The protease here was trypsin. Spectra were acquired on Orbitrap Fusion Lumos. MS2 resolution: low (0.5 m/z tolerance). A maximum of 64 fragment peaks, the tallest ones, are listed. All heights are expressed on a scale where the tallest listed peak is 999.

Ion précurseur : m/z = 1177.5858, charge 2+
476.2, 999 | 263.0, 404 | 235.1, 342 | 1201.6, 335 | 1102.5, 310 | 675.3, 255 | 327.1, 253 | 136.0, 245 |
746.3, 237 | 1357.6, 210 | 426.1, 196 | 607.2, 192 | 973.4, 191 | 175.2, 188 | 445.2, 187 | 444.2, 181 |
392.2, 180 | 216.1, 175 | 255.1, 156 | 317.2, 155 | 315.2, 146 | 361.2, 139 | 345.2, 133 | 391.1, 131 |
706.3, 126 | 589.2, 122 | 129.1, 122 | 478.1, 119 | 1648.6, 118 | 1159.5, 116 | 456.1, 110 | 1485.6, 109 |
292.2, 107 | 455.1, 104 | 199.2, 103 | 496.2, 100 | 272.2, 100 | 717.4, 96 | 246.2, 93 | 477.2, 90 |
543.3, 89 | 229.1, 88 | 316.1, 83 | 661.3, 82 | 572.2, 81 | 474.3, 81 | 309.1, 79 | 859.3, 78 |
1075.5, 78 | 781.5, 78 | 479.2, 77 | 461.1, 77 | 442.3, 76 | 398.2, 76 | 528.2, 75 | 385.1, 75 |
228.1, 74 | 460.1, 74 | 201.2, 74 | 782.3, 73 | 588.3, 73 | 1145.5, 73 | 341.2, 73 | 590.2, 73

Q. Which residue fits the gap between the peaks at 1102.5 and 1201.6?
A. The step is 99.1; valine (V) has residue mass 99.1 and matches it.

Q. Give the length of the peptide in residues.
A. 21 residues.

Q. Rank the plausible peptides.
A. {"YVESQVYQGVVENLASE(me)QAAR": 0.90}

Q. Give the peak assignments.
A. 263.0 = b2, 235.1 = a2, 1201.6 = y11, 1102.5 = y10, 675.3 = y6, 746.3 = y7, 1357.6 = y13, 607.2 = b5, 973.4 = y9, 175.2 = y1, 445.2 = y4, 392.2 = b3, 317.2 = y3, 706.3 = b6, 589.2 = b5-H2O, 1485.6 = y14, 246.2 = y2, 229.1 = y2-NH3, 859.3 = y8, 479.2 = b4, 461.1 = b4-H2O, 228.1 = y2-H2O, 588.3 = y5

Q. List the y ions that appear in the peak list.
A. y1, y2, y3, y4, y5, y6, y7, y8, y9, y10, y11, y13 and y14.